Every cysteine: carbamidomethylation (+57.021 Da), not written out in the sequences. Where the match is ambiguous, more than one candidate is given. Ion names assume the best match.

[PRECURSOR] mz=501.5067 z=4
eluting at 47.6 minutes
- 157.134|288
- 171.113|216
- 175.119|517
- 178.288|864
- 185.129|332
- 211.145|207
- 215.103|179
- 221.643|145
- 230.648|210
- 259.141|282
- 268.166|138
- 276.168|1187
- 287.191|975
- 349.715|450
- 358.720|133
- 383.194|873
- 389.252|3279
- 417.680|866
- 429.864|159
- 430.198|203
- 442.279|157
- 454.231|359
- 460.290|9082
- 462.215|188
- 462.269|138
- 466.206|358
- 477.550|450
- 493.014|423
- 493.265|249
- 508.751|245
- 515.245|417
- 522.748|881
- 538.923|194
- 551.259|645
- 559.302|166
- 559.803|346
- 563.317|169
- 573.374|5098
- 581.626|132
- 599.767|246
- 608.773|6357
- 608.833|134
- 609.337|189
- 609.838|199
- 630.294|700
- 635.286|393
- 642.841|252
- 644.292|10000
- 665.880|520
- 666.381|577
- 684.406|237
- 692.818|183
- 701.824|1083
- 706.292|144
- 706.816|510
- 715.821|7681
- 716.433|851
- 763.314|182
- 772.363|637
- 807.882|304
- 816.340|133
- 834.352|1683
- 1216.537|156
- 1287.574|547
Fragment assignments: 175.119: y1, 276.168: y2, 389.252: y3, 460.290: y4, 230.648: y4++, 573.374: y5, 287.191: y5++, 716.433: y6, 358.720: y6++, 706.292: b7, 763.314: b8, 834.352: b9, 417.680: b9++, 466.206: b10++, 522.748: b11++, 551.259: b12++, 1216.537: b13, 608.773: b13++, 1287.574: b14, 644.292: b14++, 429.864: b14+++, 715.821: b15++, 477.550: b15+++, 772.363: b16++, 515.245: b16+++, 807.882: b17++, 538.923: b17+++, 259.141: y2-NH3, 442.279: y4-H2O, 221.643: y4-H2O++, 349.715: y6-H2O++, 816.340: b9-H2O, 599.767: b13-H2O++, 635.286: b14-H2O++, 706.816: b15-H2O++, 157.134: int(IA-CO), 171.113: int(LG), 185.129: int(IA), 211.145: int(PL), 215.103: int(AE(me)), 268.166: int(PLG), 383.194: int(PLGD), 454.231: int(PLGDA), 430.198: b14+++ isotope
What it could be:
#1 AGTHDSHGAPLGDAE(me)IALTR | 0.90
Formula: C84H135N27O30
Intensity explained: 89%
Bond coverage: 13 of 19
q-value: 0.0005
Protein match: Transketolase 1 (tktA, P27302)
Species: Escherichia coli
Residues the ladder does not order: A1-H7

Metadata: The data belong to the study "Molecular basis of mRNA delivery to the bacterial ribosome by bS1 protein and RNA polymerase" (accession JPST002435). The biological source of the sample is Escherichia coli. Enzyme: trypsin. The peptide ions were fragmented by HCD; the mass spectrometer was Orbitrap Fusion Lumos.